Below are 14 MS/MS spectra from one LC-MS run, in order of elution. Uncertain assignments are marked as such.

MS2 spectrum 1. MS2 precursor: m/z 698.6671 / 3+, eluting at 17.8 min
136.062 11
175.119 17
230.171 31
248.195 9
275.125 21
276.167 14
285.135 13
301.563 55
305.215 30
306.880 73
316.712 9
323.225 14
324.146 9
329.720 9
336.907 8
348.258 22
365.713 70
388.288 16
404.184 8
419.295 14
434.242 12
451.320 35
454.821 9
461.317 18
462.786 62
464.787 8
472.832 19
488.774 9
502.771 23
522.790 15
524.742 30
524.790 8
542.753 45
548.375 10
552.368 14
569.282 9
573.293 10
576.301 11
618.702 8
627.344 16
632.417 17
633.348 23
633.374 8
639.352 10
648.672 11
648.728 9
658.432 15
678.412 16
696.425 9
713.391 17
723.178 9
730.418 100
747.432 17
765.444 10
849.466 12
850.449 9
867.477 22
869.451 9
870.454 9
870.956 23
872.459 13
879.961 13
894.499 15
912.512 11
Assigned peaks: 451.320 is y1, 552.368 is y2, 461.317 is b1, 730.418 is b4, 365.713 is b4 2+, 867.477 is b5, 434.242 is b5 2+, 502.771 is b6 2+, 576.301 is b7 2+, 678.412 is y4-H3PO4, 713.391 is b4-NH3, 849.466 is b5-H2O, 850.449 is b5-NH3, 305.215 is cleaved tag
Matches:
1. (tmtpro)-RGPDHHFS(ph)GS(ph)TK(tmtpro) (prob. 0.98)

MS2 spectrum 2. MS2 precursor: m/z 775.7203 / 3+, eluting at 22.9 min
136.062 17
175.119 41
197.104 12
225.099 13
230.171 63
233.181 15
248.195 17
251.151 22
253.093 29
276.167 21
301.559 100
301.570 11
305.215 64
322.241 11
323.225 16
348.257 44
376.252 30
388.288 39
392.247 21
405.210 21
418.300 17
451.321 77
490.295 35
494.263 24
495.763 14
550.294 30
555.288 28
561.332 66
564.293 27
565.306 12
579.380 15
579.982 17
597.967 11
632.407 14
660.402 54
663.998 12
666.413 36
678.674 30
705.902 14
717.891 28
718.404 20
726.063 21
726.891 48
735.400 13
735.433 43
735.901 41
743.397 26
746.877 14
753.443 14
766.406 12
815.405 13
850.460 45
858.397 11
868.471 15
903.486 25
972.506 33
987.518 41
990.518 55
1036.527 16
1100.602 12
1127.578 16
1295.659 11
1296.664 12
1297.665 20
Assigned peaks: 451.321 is y1, 579.380 is y2, 666.413 is y3, 376.252 is b1, 490.295 is b2, 561.332 is b3, 660.402 is b4, 903.486 is b6, 990.518 is b7, 1127.578 is b8, 564.293 is b8 2+, 746.877 is b11 2+, 735.433 is y4-H3PO4, 815.405 is y4-H2O, 850.460 is y5-H3PO4, 987.518 is y6-H3PO4, 494.263 is y6-H3PO4 2+, 1100.602 is y7-H3PO4, 972.506 is b7-H2O, 555.288 is b8-H2O 2+, 348.257 is a1, 632.407 is a4, 197.104 is int SH-CO, 225.099 is int SH, 251.151 is int HL, 253.093 is int HD, 305.215 is cleaved tag
Matches:
1. (tmtpro)-ANAVDQSHLHDS(ph)SQK(tmtpro) (prob. 0.95)
2. (tmtpro)-ANAVDQSHLHDSS(ph)QK(tmtpro) (prob. 0.05)
The fragments leave the site open.

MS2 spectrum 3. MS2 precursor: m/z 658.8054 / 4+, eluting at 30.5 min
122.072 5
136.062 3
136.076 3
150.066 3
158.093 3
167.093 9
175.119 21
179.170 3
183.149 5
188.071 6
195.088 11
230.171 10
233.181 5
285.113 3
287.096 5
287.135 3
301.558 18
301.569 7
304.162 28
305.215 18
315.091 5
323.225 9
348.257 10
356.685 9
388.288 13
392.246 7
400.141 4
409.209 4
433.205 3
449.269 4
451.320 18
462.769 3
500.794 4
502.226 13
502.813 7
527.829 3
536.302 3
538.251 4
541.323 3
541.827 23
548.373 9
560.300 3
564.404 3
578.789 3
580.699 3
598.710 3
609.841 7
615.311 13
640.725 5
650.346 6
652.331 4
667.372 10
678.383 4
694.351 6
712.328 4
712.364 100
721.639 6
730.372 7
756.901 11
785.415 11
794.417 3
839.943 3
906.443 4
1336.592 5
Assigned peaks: 175.119 is y1, 304.162 is y2, 433.205 is y3, 392.246 is b1, 449.269 is b2, 536.302 is b3, 650.346 is b4, 541.827 is b5 2+, 158.093 is y1-NH3, 287.135 is y2-NH3, 502.226 is y4-H3PO4, 615.311 is y5-H3PO4, 712.364 is y6-H3PO4, 356.685 is y6-H3PO4 2+, 906.443 is y8-H3PO4, 794.417 is b10-H3PO4 2+, 167.093 is int GH-CO, 195.088 is int GH, 136.076 is immonium Y, 305.215 is cleaved tag
Matches:
1. (tmtpro)-SGSNK(tmtpro)SS(ph)YEGHPLS(ph)EER (prob. 0.50)
2. (tmtpro)-SGSNK(tmtpro)S(ph)SYEGHPLS(ph)EER (prob. 0.35)
3. (tmtpro)-SGSNK(tmtpro)SSY(ph)EGHPLS(ph)EER (prob. 0.10)
The fragments leave the site open.

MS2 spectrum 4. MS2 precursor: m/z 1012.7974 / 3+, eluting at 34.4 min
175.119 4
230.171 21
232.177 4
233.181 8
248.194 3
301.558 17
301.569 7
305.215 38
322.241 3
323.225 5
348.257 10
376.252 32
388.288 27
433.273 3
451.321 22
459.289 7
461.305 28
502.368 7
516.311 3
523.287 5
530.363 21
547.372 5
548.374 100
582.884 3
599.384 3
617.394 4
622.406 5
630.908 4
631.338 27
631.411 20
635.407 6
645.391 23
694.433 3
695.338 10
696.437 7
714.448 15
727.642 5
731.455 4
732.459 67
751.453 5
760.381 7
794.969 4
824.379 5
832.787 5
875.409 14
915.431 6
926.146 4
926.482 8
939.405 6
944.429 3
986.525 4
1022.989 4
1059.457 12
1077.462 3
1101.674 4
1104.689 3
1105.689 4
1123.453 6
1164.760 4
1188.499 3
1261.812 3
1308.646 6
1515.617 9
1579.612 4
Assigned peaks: 451.321 is y1, 548.374 is y2, 635.407 is y3, 732.459 is y4, 1164.760 is y5, 582.884 is y5 2+, 1261.812 is y6, 631.411 is y6 2+, 376.252 is b1, 523.287 is b2, 695.338 is b4, 824.379 is b5, 939.405 is b6, 530.363 is y2-H2O, 617.394 is y3-H2O, 714.448 is y4-H2O, 622.406 is y6-H2O 2+, 694.433 is y8-H3PO4 2+, 751.453 is y10-H3PO4 2+, 794.969 is y11-H3PO4 2+, 459.289 is b2-CH4SO, 516.311 is b3-CH4SO, 631.338 is b4-CH4SO, 760.381 is b5-CH4SO, 875.409 is b6-CH4SO, 1123.453 is b8-H3PO4, 348.257 is a1, 305.215 is cleaved tag
Matches:
1. (tmtpro)-AM(ox)GDEDS(ph)DESGGGS(ph)PK(tmtpro)PSPK(tmtpro) (prob. 0.95)

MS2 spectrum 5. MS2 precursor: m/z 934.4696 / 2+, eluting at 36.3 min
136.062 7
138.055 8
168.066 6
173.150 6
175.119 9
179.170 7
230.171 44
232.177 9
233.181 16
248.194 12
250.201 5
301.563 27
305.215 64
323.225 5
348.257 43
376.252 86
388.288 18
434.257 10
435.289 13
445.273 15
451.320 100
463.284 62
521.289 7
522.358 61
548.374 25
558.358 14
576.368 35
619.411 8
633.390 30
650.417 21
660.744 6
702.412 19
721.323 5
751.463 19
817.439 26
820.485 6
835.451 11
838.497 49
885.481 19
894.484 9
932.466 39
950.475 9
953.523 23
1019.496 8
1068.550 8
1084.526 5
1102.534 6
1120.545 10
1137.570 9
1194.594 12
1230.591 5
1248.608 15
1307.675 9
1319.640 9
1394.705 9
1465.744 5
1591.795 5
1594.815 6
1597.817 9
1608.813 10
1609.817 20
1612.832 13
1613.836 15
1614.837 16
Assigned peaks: 451.320 is y1, 522.358 is y2, 650.417 is y3, 751.463 is y4, 838.497 is y5, 953.523 is y6, 1068.550 is y7, 376.252 is b1, 463.284 is b2, 576.368 is b3, 633.390 is b4, 820.485 is y5-H2O, 1137.570 is y8-H3PO4, 1194.594 is y9-H3PO4, 1307.675 is y10-H3PO4, 1394.705 is y11-H3PO4, 445.273 is b2-H2O, 558.358 is b3-H2O, 702.412 is b5-H3PO4, 817.439 is b6-H3PO4, 932.466 is b7-H3PO4, 1019.496 is b8-H3PO4, 1120.545 is b9-H3PO4, 1248.608 is b10-H3PO4, 1319.640 is b11-H3PO4, 348.257 is a1, 435.289 is a2, 548.374 is a3, 885.481 is precursor-H3PO4 2+, 305.215 is cleaved tag
Matches:
1. (tmtpro)-ASLGS(ph)DDSTQAK(tmtpro) (prob. 0.99)

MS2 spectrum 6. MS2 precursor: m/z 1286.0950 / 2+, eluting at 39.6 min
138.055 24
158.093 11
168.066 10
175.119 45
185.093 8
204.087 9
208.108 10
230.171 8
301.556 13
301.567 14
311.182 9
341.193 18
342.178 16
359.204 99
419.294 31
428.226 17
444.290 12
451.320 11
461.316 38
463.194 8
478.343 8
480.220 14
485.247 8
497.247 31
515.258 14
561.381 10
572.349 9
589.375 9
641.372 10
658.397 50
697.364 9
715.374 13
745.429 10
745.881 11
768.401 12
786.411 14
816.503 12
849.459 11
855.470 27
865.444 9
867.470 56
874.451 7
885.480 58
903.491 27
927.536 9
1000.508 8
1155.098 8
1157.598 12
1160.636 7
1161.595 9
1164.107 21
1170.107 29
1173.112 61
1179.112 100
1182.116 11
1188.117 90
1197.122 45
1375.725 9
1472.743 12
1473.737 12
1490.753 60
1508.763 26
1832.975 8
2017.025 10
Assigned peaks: 175.119 is y1, 359.204 is y3, 461.316 is b1, 589.375 is b2, 158.093 is y1-NH3, 341.193 is y3-H2O, 342.178 is y3-NH3, 428.226 is y4-H3PO4, 515.258 is y5-H3PO4, 715.374 is y7-H3PO4, 786.411 is y8-H3PO4, 885.480 is y9-H3PO4, 1000.508 is y10-H3PO4, 572.349 is b2-NH3, 658.397 is b3-H3PO4, 745.429 is b4-H3PO4, 1160.636 is b8-H3PO4, 1375.725 is b10-H3PO4, 1490.753 is b11-H3PO4, 745.881 is b11-H3PO4 2+, 874.451 is b14-H3PO4 2+, 561.381 is a2
Matches:
1. (tmtpro)-RQS(ph)SVTSQSQDVASLSS(ph)PSR (prob. 0.35)
2. (tmtpro)-RQSS(ph)VTSQSQDVASLSS(ph)PSR (prob. 0.25)
3. (tmtpro)-RQSSVTS(ph)QSQDVASLSS(ph)PSR (prob. 0.15)
4. (tmtpro)-RQSSVT(ph)SQSQDVASLSS(ph)PSR (prob. 0.10)
The fragments leave the site open.

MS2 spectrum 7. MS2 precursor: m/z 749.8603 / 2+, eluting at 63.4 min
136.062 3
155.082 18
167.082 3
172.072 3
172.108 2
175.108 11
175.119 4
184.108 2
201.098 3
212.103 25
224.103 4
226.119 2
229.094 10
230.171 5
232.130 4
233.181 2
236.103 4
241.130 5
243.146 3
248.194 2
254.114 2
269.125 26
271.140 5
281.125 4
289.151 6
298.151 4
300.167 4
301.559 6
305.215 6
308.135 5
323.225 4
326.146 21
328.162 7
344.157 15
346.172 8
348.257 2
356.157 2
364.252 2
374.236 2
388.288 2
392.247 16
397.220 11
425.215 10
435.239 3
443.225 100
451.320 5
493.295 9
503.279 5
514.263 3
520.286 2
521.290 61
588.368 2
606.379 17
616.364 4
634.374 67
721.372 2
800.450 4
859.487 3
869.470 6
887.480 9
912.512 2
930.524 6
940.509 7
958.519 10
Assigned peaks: 175.108 is y2, 232.130 is y3, 289.151 is y4, 346.172 is y5, 443.225 is y6, 514.263 is y7, 392.247 is b1, 521.290 is b2, 634.374 is b3, 271.140 is y4-H2O, 503.279 is b2-H2O, 616.364 is b3-H2O, 800.450 is b5-H3PO4, 887.480 is b6-H3PO4, 958.519 is b7-H3PO4, 364.252 is a1, 493.295 is a2, 606.379 is a3, 155.082 is int PG, 172.072 is int GGG, 212.103 is int PGG, 226.119 is int APG, 229.094 is int GGGG, 269.125 is int PGGG, 326.146 is int PGGGG, 305.215 is cleaved tag
Matches:
1. (tmtpro)-SELPS(ph)SAPGGGGV (prob. 0.50)
2. (tmtpro)-SELPSS(ph)APGGGGV (prob. 0.45)
The fragments leave the site open.

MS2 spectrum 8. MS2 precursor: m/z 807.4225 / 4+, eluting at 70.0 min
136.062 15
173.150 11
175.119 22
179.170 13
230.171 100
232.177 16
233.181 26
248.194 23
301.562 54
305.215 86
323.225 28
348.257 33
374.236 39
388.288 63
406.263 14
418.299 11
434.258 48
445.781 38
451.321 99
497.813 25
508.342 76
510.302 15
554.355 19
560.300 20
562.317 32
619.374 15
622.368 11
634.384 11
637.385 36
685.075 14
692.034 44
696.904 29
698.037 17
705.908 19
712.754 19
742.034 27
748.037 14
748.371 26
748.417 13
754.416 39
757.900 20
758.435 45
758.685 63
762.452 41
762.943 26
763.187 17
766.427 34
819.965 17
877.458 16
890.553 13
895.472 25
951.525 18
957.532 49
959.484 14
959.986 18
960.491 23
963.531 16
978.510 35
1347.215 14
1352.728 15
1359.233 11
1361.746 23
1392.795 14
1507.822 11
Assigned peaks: 451.321 is y1, 508.342 is y2, 637.385 is y3, 766.427 is y4, 895.472 is y5, 434.258 is b1, 562.317 is b2, 497.813 is b3 2+, 554.355 is b4 2+, 619.374 is y3-H2O, 748.417 is y4-H2O, 877.458 is y5-H2O, 978.510 is y6-H3PO4, 705.908 is y7-H3PO4 2+, 762.452 is y8-H3PO4 2+, 819.965 is y9-H3PO4 2+, 1392.795 is b7-H3PO4, 696.904 is b7-H3PO4 2+, 1507.822 is b8-H3PO4, 754.416 is b8-H3PO4 2+, 406.263 is a1, 305.215 is cleaved tag
Matches:
1. (tmtpro)-EQK(tmtpro)LS(ph)TDDLK(tmtpro)T(ph)EEEGK(tmtpro) (prob. 0.60)
2. (tmtpro)-EQK(tmtpro)LST(ph)DDLK(tmtpro)T(ph)EEEGK(tmtpro) (prob. 0.35)
The fragments leave the site open.

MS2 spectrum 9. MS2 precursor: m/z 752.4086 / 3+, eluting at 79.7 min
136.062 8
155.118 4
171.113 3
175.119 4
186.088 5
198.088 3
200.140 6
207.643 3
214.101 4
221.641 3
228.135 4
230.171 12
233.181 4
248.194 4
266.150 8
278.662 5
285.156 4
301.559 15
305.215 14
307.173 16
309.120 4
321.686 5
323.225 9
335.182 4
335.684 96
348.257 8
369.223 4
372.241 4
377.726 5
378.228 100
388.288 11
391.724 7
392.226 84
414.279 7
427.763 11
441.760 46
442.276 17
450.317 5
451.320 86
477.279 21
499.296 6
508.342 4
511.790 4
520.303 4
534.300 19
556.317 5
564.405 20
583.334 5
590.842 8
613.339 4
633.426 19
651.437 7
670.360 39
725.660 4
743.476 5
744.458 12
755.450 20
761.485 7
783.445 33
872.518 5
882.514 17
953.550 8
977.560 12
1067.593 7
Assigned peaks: 451.320 is y1, 564.405 is y2, 442.276 is b1, 221.641 is b1 2+, 499.296 is b2, 556.317 is b3, 278.662 is b3 2+, 613.339 is b4, 307.173 is b4 2+, 670.360 is b5, 335.684 is b5 2+, 783.445 is b6, 392.226 is b6 2+, 882.514 is b7, 441.760 is b7 2+, 953.550 is b8, 477.279 is b8 2+, 1067.593 is b9, 534.300 is b9 2+, 590.842 is b10 2+, 633.426 is y3-H3PO4, 761.485 is y4-H3PO4, 977.560 is y6-H3PO4, 414.279 is a1, 755.450 is a6, 171.113 is int GI, 186.088 is int AN, 200.140 is int NL-CO, 228.135 is int NL, 285.156 is int VAN, 305.215 is cleaved tag
Matches:
1. (tmtpro)-HGGGGIVANLSEQS(ph)LK(tmtpro) (prob. 0.75)
2. (tmtpro)-HGGGGIVANLS(ph)EQSLK(tmtpro) (prob. 0.25)
The fragments leave the site open.

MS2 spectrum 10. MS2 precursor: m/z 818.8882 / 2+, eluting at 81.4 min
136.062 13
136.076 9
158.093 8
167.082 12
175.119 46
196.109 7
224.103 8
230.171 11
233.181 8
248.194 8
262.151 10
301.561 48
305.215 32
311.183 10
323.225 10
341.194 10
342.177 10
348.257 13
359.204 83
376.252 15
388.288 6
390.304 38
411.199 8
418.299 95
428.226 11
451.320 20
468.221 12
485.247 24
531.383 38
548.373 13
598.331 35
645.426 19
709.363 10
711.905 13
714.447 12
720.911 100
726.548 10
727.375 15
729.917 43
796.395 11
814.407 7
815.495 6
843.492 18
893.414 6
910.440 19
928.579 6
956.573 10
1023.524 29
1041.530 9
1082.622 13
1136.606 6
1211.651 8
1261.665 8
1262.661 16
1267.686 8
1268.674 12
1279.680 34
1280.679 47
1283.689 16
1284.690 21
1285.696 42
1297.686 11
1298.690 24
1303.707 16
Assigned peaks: 175.119 is y1, 262.151 is y2, 359.204 is y3, 418.299 is b1, 531.383 is b2, 645.426 is b3, 158.093 is y1-NH3, 341.194 is y3-H2O, 342.177 is y3-NH3, 428.226 is y4-H3PO4, 485.247 is y5-H3PO4, 598.331 is y6-H3PO4, 727.375 is y7-H3PO4, 714.447 is b4-H3PO4, 843.492 is b5-H3PO4, 956.573 is b6-H3PO4, 390.304 is a1, 305.215 is cleaved tag
Matches:
1. (tmtpro)-LINS(ph)ELGS(ph)PSR (prob. 0.99)

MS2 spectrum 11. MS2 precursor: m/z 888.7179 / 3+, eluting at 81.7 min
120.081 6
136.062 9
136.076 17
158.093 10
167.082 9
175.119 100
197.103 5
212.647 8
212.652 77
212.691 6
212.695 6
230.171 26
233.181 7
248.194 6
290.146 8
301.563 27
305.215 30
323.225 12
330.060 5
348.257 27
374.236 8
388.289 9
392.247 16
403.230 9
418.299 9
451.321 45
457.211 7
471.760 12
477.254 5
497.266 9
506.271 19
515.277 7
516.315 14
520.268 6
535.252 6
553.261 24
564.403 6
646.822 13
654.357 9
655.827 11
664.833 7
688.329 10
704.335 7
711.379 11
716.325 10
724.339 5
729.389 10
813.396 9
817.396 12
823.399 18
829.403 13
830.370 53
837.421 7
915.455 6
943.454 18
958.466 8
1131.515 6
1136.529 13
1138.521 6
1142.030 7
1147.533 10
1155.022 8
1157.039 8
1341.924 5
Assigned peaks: 175.119 is y1, 290.146 is y2, 403.230 is y3, 516.315 is y4, 392.247 is b1, 553.261 is b2, 716.325 is b3, 830.370 is b4, 943.454 is b5, 158.093 is y1-NH3, 729.389 is y7-H3PO4, 471.760 is y9-H3PO4 2+, 515.277 is y10-H3PO4 2+, 664.833 is y13-H3PO4 2+, 535.252 is b2-H2O, 688.329 is a3, 915.455 is a5, 136.076 is immonium Y, 305.215 is cleaved tag
Matches:
1. [+304.2071]-SC[+58.0055]YNLT[+79.9663]NPSDSGRGSS[+79.9663]LLDR (prob. 0.50)
2. [+304.2071]-SC[+58.0055]YNLT[+79.9663]NPSDSGRGS[+79.9663]SLLDR (prob. 0.25)
3. [+304.2071]-SC[+58.0055]YNLTNPS[+79.9663]DSGRGSS[+79.9663]LLDR (prob. 0.05)
The fragments leave the site open.

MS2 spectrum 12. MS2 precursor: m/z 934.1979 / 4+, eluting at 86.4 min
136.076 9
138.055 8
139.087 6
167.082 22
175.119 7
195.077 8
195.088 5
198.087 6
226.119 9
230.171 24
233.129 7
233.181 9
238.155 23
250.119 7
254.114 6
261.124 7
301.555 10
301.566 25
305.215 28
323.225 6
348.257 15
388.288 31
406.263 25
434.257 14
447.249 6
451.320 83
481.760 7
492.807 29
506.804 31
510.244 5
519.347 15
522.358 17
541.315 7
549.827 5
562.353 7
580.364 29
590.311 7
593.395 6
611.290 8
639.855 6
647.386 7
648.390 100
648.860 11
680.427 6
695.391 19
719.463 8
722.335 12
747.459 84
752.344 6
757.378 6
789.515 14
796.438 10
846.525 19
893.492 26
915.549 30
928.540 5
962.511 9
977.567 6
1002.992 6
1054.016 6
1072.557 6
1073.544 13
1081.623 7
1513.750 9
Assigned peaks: 451.320 is y1, 580.364 is y2, 695.391 is y3, 796.438 is y4, 893.492 is y5, 447.249 is y5 2+, 406.263 is b1, 519.347 is b2, 648.390 is b3, 747.459 is b4, 846.525 is b5, 562.353 is y2-H2O, 962.511 is y6-H3PO4, 481.760 is y6-H3PO4 2+, 1513.750 is y10-H3PO4, 757.378 is y10-H3PO4 2+, 915.549 is b6-H3PO4, 1002.992 is b17-NH3 2+, 719.463 is a4, 195.088 is int GH, 233.129 is int PY-CO, 261.124 is int PY, 136.076 is immonium Y, 305.215 is cleaved tag
Matches:
1. (tmtpro)-TLEVVS(ph)PSQSVTGSAGHTPYYQS(ph)PTDEK(tmtpro) (prob. 0.85)

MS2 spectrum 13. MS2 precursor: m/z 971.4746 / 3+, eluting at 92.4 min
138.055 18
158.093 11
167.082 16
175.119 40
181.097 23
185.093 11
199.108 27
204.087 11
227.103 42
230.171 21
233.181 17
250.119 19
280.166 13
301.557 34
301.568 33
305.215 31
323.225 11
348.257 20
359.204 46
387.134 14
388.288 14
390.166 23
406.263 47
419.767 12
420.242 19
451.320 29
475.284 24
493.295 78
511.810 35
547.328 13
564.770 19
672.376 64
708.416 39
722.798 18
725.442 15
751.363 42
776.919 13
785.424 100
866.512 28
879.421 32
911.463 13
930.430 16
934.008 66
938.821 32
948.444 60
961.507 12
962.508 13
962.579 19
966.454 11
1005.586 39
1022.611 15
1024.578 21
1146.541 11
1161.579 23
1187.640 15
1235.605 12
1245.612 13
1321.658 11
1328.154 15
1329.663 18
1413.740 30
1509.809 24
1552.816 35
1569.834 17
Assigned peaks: 175.119 is y1, 359.204 is y3, 725.442 is y6, 419.767 is y7 2+, 1022.611 is y9, 511.810 is y9 2+, 547.328 is y10 2+, 672.376 is y12 2+, 1569.834 is y14, 785.424 is y14 2+, 934.008 is y17 2+, 406.263 is b1, 493.295 is b2, 751.363 is b4, 879.421 is b5, 158.093 is y1-NH3, 708.416 is y6-NH3, 1005.586 is y9-NH3, 1552.816 is y14-NH3, 1161.579 is y21-H3PO4 2+, 475.284 is b2-H2O, 948.444 is b6-H3PO4, 1146.541 is b8-H3PO4, 1245.612 is b9-H3PO4, 938.821 is precursor-H3PO4 3+, 167.082 is int SP-H2O, 181.097 is int PT-H2O, 185.093 is int SP, 199.108 is int PT, 227.103 is int PE, 387.134 is int PC[+58.0055]Q, 390.166 is int PEY, 305.215 is cleaved tag
Matches:
1. [+304.2071]-TSPC[+58.0055]QS[+79.9663]PTVPEYSAPSLPIRPSR (prob. 0.85)

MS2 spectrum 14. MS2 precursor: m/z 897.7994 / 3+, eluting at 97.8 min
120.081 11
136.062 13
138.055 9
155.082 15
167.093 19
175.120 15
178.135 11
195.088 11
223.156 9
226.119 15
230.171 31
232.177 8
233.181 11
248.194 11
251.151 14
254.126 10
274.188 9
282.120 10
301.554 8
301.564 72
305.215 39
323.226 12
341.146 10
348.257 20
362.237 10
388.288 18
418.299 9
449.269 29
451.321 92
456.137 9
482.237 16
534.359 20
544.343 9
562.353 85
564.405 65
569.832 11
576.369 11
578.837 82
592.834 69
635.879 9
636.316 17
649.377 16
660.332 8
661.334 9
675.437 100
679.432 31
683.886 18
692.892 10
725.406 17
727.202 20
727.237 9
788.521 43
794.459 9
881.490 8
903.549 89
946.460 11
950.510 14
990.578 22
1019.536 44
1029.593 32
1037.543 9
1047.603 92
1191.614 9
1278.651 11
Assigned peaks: 451.321 is y1, 564.405 is y2, 679.432 is y3, 794.459 is y4, 881.490 is y5, 362.237 is b1, 449.269 is b2, 562.353 is b3, 675.437 is b4, 788.521 is b5, 903.549 is b6, 990.578 is b7, 1047.603 is b8, 592.834 is b9 2+, 649.377 is b10 2+, 692.892 is b11 2+, 950.510 is y6-H3PO4, 1037.543 is y7-H3PO4, 544.343 is b3-H2O, 1029.593 is b8-H2O, 683.886 is b11-H2O 2+, 534.359 is a3, 167.093 is int GH-CO, 195.088 is int GH, 223.156 is int HL-CO, 251.151 is int HL, 282.120 is int SGH, 305.215 is cleaved tag
Matches:
1. (tmtpro)-GSIILDSGHLSTASS(ph)SDDLK(tmtpro) (prob. 0.70)
2. (tmtpro)-GSIILDSGHLSTAS(ph)SSDDLK(tmtpro) (prob. 0.10)
3. (tmtpro)-GSIILDSGHLSTASSS(ph)DDLK(tmtpro) (prob. 0.05)
4. (tmtpro)-GSIILDSGHLS(ph)TASSSDDLK(tmtpro) (prob. 0.05)
The fragments leave the site open.

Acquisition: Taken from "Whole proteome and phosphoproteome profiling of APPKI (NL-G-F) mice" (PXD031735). Biological source: Mus musculus. Brain proteome and phosphoproteome of APP knock-in (NL-G-F) mice were profiled with TMT labelling and compared with wild type controls to understand molecular changes in amyloid pathology. Sample conditions: material: brain. Protease: trypsin. Measured on Q Exactive HF (HCD).